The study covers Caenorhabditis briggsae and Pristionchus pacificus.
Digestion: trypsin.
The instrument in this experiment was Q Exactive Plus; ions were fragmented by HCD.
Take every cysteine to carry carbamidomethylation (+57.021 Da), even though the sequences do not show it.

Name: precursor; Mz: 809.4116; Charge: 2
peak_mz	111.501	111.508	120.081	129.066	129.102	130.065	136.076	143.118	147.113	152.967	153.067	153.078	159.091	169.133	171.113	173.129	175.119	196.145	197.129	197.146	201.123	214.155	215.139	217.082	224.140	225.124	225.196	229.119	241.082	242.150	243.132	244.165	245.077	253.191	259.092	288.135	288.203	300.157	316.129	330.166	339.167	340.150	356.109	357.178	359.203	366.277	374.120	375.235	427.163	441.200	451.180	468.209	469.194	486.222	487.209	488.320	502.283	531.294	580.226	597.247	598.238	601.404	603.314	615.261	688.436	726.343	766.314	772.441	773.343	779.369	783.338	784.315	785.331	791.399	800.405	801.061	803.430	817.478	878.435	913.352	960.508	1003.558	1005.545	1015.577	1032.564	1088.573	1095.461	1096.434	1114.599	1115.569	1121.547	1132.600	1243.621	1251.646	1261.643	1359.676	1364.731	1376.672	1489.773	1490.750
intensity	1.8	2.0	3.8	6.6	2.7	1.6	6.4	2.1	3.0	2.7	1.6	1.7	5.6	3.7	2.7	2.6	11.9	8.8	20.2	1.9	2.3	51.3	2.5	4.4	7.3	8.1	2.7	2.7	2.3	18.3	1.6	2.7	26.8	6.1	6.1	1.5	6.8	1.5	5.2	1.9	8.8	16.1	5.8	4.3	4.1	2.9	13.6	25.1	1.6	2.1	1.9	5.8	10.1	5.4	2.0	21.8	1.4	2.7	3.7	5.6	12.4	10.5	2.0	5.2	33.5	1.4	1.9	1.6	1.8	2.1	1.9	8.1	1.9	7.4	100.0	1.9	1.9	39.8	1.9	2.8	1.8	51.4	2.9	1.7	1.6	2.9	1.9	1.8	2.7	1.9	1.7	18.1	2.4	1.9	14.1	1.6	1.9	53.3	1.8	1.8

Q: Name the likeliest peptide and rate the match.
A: QIDEEWESILSLR (99%)

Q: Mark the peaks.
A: 159.091 Imm-W; 173.129 internal-SI-CO; 175.119 y1; 201.123 internal-SI; 214.155 a2; 217.082 internal-ES; 224.140 b2-H2O; 225.124 b2-NH3; 229.119 internal-ID; 241.082 internal-EE-H2O; 242.150 b2; 245.077 internal-DE; 259.092 internal-EE; 288.135 internal-EW-CO; 288.203 y2; 316.129 internal-EW; 330.166 internal-ESI; 339.167 b3-H2O; 340.150 b3-NH3; 356.109 internal-DEE-H2O; 357.178 b3; 374.120 internal-DEE; 375.235 y3; 468.209 b4-H2O; 469.194 b4-NH3; 486.222 b4; 488.320 y4; 502.283 y8²⁺; 597.247 b5-H2O; 598.238 b5-NH3; 601.404 y5; 615.261 b5; 688.436 y6; 783.338 b6-H2O; 784.315 b6-NH3; 800.405 precursor-H2O²⁺; 817.478 y7; 913.352 b7-NH3; 1003.558 y8; 1114.599 y9-H2O; 1115.569 y9-NH3; 1132.600 y9; 1261.643 y10; 1376.672 y11